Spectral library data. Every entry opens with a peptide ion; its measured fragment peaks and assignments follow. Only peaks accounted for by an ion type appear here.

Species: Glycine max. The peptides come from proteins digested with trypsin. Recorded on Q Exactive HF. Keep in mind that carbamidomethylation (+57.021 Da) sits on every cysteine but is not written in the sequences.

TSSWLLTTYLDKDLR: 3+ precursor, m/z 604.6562
136.076 [330] [Y immonium],
159.091 [500] [W immonium],
161.092 [340] [a2],
171.076 [181] [b2-H2O],
175.119 [229] [y1],
187.143 [86] [internal LT-CO],
189.087 [183] [b2],
197.128 [57] [internal LT-H2O],
199.180 [239] [internal LL-CO],
215.139 [71] [internal LT],
227.175 [116] [internal LL],
246.123 [247] [internal SW-CO],
258.108 [106] [b3-H2O],
265.117 [50] [internal TY],
271.177 [65] [y2-NH3],
272.175 [137] [internal WL-CO],
274.118 [423] [internal SW],
288.203 [1000] [y2],
300.172 [96] [internal WL],
343.140 [80] [internal SSW-H2O],
361.151 [55] [internal SSW],
387.203 [179] [internal SWL],
403.229 [51] [y3],
512.277 [86] [y8++],
531.327 [206] [y4],
562.804 [99] [y9++],
619.344 [74] [y10++],
646.352 [184] [y5],
759.437 [206] [y6],
922.496 [212] [y7],
1023.543 [256] [y8],
1124.593 [374] [y9],
1237.667 [208] [y10],
1350.766 [65] [y11]
Estimated confidence: 0.99

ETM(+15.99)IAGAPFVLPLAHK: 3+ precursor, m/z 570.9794
120.081 [367] [F immonium],
129.102 [272] [y1-H2O],
130.085 [71] [y1-NH3],
147.113 [143] [y1],
157.134 [199] [internal IA-CO],
183.149 [145] [internal LP-CO],
185.129 [148] [internal IA],
209.104 [122] [internal AH],
211.144 [125] [internal LP],
217.134 [320] [internal PF-CO],
242.150 [199] [internal IAG],
245.128 [328] [internal PF],
266.161 [161] [y2-H2O],
282.181 [81] [internal PLA],
283.176 [96] [y5++],
284.171 [322] [y2],
344.197 [197] [internal PFV],
355.210 [195] [y3],
360.123 [413] [b3-H2O],
378.131 [87] [b3],
419.240 [131] [internal PLAH],
468.293 [85] [y4],
473.203 [141] [b4-H2O],
511.312 [137] [y9++],
544.241 [114] [b5-H2O],
565.345 [1000] [y5],
601.263 [198] [b6-H2O],
672.302 [139] [b7-H2O],
678.428 [373] [y6],
690.311 [187] [b7],
777.498 [257] [y7],
924.572 [144] [y8],
1021.622 [134] [y9]
Estimated confidence: 0.99

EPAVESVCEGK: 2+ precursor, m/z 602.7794
84.045 [89] [E-H2O immonium],
84.081 [162] [K-NH3 immonium],
102.055 [87] [a1],
129.102 [223] [y1-H2O],
130.087 [62] [y1-NH3],
133.043 [95] [C(cam) immonium],
141.102 [77] [internal PA-CO],
143.118 [1000] [internal AV-CO],
147.113 [119] [y1],
169.097 [141] [internal PA],
171.112 [222] [internal AV],
186.123 [32] [y2-H2O],
199.072 [86] [internal ES-H2O],
199.107 [80] [a2],
201.123 [96] [internal VE-CO],
204.134 [370] [y2],
209.092 [260] [b2-H2O],
217.082 [25] [internal ES],
229.118 [89] [internal VE],
262.086 [22] [internal CE-CO],
280.128 [26] [b3-H2O],
290.080 [105] [internal CE],
298.141 [113] [b3],
315.164 [169] [y3-H2O],
316.150 [38] [y3-NH3],
333.174 [167] [y3],
347.101 [67] [internal CEG],
379.197 [230] [b4-H2O],
397.208 [32] [b4],
476.179 [26] [y4-NH3],
493.206 [566] [y4],
592.278 [162] [y5],
679.306 [569] [y6],
790.336 [239] [y7-H2O],
808.348 [708] [y7],
907.412 [131] [y8],
978.449 [176] [y9]
Estimated confidence: 0.99

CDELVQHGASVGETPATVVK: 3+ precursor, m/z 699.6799
147.112 [397] [y1],
159.077 [220] [internal AS],
169.097 [248] [internal PA],
173.127 [53] [y3++],
187.071 [282] [internal GE],
195.087 [115] [internal HG],
213.160 [65] [internal LV],
215.138 [71] [y4-NH3++],
246.181 [330] [y2],
248.070 [157] [a2],
252.134 [503] [internal TPA-H2O],
270.145 [118] [internal TPA],
276.065 [882] [b2],
341.218 [128] [internal LVQ],
345.253 [76] [y3],
365.192 [85] [internal VQH],
369.213 [303] [internal PATV],
377.112 [93] [a3],
405.106 [870] [b3],
446.299 [141] [y4],
468.284 [98] [internal PATVV],
518.190 [257] [b4],
614.386 [1000] [y6],
715.442 [152] [y7],
901.503 [774] [y9],
1000.572 [153] [y10],
1097.475 [115] [b10],
1215.655 [283] [y13]
Estimated confidence: 0.99